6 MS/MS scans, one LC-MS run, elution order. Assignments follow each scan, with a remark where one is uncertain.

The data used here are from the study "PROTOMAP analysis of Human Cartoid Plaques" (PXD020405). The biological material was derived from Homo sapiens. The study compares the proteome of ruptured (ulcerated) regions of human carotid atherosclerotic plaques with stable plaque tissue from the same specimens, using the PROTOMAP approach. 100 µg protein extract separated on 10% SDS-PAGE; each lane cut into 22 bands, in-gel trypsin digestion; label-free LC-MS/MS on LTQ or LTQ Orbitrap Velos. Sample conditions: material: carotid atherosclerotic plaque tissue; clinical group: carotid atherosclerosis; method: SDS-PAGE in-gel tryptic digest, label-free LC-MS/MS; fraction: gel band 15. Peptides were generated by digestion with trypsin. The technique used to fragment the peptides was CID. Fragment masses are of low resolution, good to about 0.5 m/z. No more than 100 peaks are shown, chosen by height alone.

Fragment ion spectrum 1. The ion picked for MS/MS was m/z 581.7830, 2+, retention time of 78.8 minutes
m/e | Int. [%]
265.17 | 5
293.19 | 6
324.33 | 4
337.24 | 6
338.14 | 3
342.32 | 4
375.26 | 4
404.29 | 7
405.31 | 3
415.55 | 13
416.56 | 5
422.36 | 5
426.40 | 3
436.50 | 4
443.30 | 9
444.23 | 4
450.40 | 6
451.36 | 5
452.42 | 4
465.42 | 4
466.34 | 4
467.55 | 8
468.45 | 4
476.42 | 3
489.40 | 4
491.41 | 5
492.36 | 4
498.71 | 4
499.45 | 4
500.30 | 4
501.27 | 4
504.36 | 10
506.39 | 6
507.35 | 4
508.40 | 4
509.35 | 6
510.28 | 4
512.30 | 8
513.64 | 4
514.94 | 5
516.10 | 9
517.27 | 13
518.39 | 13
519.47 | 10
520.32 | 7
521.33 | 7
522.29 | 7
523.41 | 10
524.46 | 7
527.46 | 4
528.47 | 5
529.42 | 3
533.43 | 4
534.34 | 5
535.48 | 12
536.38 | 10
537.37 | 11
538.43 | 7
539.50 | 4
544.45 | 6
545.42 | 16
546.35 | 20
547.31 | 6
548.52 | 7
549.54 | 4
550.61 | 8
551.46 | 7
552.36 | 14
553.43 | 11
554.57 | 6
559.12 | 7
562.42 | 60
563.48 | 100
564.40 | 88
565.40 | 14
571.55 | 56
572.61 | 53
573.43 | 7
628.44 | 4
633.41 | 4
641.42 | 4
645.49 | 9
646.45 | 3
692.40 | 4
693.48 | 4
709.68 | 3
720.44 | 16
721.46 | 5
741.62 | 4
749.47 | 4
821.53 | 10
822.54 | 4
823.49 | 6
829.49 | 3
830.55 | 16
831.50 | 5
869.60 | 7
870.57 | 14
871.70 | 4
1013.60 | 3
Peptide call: (fo)-VTLTSEEEAR
Posterior probability: 35%
Fragment assignments: 324.33 [b(3)-H2O]; 342.32 [b(3)]; 375.26 [y(3)]; 443.30 [b(4)]; 444.23 [b(4) 13C]; 504.36 [y(4)]; 633.41 [y(5)]; 641.42 [b(6)-H2O]; 720.44 [y(6)]; 721.46 [y(6) 13C]; 821.53 [y(7)]; 822.54 [y(7) 13C]

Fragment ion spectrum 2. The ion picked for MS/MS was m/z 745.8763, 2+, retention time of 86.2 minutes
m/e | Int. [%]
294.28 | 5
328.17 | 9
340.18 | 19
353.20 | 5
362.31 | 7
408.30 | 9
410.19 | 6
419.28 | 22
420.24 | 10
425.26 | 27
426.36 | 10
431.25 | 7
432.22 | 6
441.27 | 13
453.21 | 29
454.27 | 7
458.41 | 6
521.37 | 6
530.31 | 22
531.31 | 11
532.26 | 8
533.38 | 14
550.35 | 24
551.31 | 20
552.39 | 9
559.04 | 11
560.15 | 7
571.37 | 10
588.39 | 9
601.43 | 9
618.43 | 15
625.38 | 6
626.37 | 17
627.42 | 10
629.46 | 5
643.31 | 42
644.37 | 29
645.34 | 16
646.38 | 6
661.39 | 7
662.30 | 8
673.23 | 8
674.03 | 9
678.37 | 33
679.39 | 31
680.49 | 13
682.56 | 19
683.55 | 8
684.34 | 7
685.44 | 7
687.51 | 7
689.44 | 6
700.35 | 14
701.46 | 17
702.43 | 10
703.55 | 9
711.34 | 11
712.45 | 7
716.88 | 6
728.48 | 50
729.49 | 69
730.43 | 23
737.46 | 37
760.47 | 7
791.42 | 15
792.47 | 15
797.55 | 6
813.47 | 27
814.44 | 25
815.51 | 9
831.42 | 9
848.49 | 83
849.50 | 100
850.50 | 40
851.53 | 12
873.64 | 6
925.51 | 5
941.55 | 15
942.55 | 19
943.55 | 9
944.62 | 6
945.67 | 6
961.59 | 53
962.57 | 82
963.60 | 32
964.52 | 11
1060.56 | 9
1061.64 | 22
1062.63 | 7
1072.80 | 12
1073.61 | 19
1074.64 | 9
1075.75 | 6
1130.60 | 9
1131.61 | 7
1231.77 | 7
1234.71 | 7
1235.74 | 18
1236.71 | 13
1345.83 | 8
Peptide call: AGQC(pam)VIGLQMGTNK
Posterior probability: 60%
Fragment assignments: 362.31 [y(3)]; 419.28 [y(4)]; 431.25 [b(4)]; 530.31 [b(5)]; 550.35 [y(5)]; 625.38 [b(6)-H2O]; 626.37 [b(6)-NH3]; 643.31 [b(6)]; 661.39 [y(6)-NH3]; 678.37 [y(6)]; 700.35 [b(7)]; 791.42 [y(7)]; 813.47 [b(8)]; 831.42 [y(8)-NH3]; 848.49 [y(8)]; 941.55 [b(9)]; 961.59 [y(9)]; 1060.56 [y(10)]; 1234.71 [y(11)]

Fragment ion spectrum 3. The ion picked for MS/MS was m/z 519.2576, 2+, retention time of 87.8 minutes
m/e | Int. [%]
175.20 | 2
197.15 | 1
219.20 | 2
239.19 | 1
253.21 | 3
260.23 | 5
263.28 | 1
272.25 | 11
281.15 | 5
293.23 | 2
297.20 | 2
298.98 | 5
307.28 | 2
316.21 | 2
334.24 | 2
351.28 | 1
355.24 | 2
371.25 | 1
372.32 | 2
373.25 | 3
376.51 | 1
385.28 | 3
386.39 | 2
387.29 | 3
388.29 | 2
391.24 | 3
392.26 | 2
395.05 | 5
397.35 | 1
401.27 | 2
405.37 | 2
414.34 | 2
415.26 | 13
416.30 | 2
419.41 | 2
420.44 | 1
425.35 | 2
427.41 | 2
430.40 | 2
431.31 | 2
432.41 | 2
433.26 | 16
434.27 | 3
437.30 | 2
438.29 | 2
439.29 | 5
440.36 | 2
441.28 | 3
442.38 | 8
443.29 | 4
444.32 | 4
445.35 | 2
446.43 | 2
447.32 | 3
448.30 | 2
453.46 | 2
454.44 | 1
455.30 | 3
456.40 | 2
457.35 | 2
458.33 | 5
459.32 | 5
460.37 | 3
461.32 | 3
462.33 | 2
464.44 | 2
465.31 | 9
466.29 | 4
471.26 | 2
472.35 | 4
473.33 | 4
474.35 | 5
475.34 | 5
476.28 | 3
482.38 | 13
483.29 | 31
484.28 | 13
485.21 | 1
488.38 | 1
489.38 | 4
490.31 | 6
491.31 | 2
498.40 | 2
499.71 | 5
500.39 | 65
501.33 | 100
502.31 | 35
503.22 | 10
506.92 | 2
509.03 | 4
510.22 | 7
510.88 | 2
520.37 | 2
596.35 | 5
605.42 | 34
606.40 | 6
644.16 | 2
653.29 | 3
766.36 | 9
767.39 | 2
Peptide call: (fo)-GM(ox)TVYGLPR
Posterior probability: 85%
Chemical formula: C45H72N12O14S
Calculated mass: 1036.5012 Da
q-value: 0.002
From protein: Calponin-1 (CNN1, P51911)
Protein positions: 257-265
Fragment assignments: 272.25 [y(2)]; 385.28 [y(3)]; 415.26 [b(4)-H2O]; 416.30 [b(4)-H2O 13C]; 433.26 [b(4)]; 434.27 [b(4) 13C]; 442.38 [y(4)]; 596.35 [b(5)]; 605.42 [y(5)]; 606.40 [y(5) 13C]; 653.29 [b(6)]; 766.36 [b(7)]; 767.39 [b(7) 13C]

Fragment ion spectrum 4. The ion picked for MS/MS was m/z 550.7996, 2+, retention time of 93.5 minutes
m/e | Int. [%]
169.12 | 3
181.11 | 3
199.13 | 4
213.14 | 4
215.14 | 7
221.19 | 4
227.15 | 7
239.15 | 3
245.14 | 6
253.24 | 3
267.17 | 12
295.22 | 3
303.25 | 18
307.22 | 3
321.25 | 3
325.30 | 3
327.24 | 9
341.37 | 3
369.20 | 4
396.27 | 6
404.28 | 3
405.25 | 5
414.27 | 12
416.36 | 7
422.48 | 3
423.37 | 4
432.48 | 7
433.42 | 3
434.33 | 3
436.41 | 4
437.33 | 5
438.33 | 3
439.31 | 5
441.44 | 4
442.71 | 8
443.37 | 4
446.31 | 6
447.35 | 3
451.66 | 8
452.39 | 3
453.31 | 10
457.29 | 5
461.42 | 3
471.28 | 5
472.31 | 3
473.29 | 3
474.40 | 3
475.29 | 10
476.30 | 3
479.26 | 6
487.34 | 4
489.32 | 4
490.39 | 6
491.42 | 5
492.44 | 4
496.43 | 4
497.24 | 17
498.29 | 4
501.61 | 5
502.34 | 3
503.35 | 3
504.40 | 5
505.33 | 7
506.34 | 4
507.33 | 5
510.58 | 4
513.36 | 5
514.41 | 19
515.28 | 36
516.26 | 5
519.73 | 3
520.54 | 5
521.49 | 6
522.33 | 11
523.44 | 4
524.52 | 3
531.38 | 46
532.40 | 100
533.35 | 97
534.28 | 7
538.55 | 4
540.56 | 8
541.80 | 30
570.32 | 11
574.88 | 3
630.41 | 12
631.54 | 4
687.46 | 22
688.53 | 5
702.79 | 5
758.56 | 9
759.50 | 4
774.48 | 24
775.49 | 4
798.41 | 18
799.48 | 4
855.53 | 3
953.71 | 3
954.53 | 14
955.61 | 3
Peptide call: (fo)-GLQSGVDIGVK
Posterior probability: 90%
Chemical formula: C47H81N13O17
Calculated mass: 1099.5873 Da
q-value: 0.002
From protein: Calponin-2 (CNN2, Q99439)
Protein positions: 135-145
Fragment assignments: 181.11 [b(2)-H2O]; 199.13 [b(2)]; 303.25 [y(3)]; 327.24 [b(3)]; 396.27 [b(4)-H2O]; 414.27 [b(4)]; 416.36 [y(4)]; 453.31 [b(5)-H2O]; 471.28 [b(5)]; 513.36 [y(5)-H2O]; 514.41 [y(5)-NH3]; 531.38 [y(5)]; 541.80 [parent-H2O²⁺]; 570.32 [b(6)]; 630.41 [y(6)]; 631.54 [y(6) 13C]; 687.46 [y(7)]; 688.53 [y(7) 13C]; 774.48 [y(8)]; 775.49 [y(8) 13C]; 798.41 [b(8)]; 799.48 [b(8) 13C]; 855.53 [b(9)]; 954.53 [b(10)]; 955.61 [b(10) 13C]

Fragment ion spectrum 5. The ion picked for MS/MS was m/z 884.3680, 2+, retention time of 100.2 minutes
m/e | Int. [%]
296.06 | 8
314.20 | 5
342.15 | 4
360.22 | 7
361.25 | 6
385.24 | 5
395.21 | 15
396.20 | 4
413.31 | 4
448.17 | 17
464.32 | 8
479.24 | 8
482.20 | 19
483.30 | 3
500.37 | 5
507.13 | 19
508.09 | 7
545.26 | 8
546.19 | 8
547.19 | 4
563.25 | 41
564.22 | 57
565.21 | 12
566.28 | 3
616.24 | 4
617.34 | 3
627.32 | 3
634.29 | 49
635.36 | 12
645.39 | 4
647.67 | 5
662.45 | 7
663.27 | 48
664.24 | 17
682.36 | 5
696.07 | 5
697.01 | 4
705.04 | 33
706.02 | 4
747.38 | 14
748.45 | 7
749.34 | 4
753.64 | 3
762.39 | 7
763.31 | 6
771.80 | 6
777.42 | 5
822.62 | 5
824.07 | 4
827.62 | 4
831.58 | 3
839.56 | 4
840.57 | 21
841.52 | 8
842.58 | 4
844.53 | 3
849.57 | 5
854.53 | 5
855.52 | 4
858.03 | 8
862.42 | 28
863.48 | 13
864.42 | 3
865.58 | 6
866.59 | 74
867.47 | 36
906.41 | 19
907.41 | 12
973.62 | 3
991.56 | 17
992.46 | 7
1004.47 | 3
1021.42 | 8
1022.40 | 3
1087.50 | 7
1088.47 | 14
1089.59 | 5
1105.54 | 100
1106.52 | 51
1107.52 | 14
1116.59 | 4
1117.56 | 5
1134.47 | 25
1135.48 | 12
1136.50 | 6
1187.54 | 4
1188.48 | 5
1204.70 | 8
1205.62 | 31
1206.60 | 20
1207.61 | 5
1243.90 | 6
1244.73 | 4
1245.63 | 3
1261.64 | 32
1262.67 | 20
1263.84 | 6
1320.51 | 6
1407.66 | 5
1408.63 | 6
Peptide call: (fo)-SEDFGVNEDLADSDAR
Posterior probability: 80%
Competing matches: S(fo)EDFGVNEDLADSDAR (confidence 10%)
Positional isomers that this scan does not fully resolve.
From protein: Annexin A1 (ANXA1, P04083)
Protein positions: 189-204
Fragment assignments for the first candidate: 342.15 [b(3)-H2O]; 360.22 [b(3)]; 361.25 [y(3)]; 448.17 [y(4)]; 479.24 [a(4)]; 507.13 [b(4)]; 508.09 [b(4) 13C]; 545.26 [y(5)-H2O]; 546.19 [b(5)-H2O or y(5)-NH3]; 563.25 [y(5)]; 564.22 [b(5)]; 565.21 [b(5) 13C]; 634.29 [y(6)]; 635.36 [y(6) 13C]; 663.27 [b(6)]; 664.24 [b(6) 13C]; 705.04 [y(13)²⁺]; 747.38 [y(7)]; 748.45 [y(7) 13C]; 762.39 [y(14)²⁺]; 777.42 [b(7)]; 862.42 [y(8)]; 863.48 [y(8) 13C]; 906.41 [b(8)]; 907.41 [b(8) 13C]; 991.56 [y(9)]; 992.46 [y(9) 13C]; 1021.42 [b(9)]; 1022.40 [b(9) 13C]; 1087.50 [y(10)-H2O]; 1088.47 [y(10)-NH3]; 1089.59 [y(10)-NH3 13C]; 1105.54 [y(10)]; 1106.52 [y(10) 13C]; 1134.47 [b(10)]; 1135.48 [b(10) 13C]; 1188.48 [b(11)-NH3]; 1205.62 [b(11)]; 1206.60 [b(11) 13C]; 1261.64 [y(12)]; 1262.67 [y(12) 13C]; 1320.51 [b(12)]; 1407.66 [b(13)]; 1408.63 [y(13)]

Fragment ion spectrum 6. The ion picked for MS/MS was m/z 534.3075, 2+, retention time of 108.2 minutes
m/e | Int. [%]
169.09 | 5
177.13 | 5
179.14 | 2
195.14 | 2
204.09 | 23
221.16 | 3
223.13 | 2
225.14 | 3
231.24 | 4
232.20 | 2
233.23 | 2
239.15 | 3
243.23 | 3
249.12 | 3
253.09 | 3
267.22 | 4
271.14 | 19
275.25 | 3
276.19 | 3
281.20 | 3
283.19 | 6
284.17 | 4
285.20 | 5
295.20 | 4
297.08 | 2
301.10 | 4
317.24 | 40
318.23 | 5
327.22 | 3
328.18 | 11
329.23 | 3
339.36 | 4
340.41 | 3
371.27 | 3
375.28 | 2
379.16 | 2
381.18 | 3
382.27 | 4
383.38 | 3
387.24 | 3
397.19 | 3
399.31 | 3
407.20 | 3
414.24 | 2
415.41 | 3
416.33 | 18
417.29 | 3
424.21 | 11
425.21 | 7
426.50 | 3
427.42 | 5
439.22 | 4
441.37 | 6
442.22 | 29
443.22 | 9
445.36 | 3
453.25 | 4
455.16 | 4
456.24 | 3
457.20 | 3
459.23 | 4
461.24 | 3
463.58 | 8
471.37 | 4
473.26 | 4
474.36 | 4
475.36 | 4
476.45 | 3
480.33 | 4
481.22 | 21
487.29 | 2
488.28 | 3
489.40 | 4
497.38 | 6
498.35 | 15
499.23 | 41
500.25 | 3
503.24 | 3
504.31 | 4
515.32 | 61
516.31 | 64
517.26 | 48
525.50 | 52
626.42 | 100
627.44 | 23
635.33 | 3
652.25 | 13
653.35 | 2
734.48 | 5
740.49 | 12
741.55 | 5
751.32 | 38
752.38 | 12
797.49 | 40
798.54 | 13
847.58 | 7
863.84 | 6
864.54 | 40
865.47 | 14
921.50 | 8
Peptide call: (fo)-LEGNPIVLGK
Posterior probability: 70%
Fragment assignments: 204.09 [y(2)]; 243.23 [a(2)]; 253.09 [b(2)-H2O]; 271.14 [b(2)]; 317.24 [y(3)]; 328.18 [b(3)]; 414.24 [a(4)]; 416.33 [y(4)]; 417.29 [y(4) 13C]; 424.21 [b(4)-H2O]; 442.22 [b(4)]; 443.22 [b(4) 13C]; 525.50 [parent-H2O²⁺]; 626.42 [y(6)]; 627.44 [y(6) 13C]; 635.33 [b(6)-NH3]; 652.25 [b(6)]; 653.35 [b(6) 13C]; 740.49 [y(7)]; 741.55 [y(7) 13C]; 751.32 [b(7)]; 752.38 [b(7) 13C]; 797.49 [y(8)]; 798.54 [y(8) 13C]; 864.54 [b(8)]; 865.47 [b(8) 13C]; 921.50 [b(9)]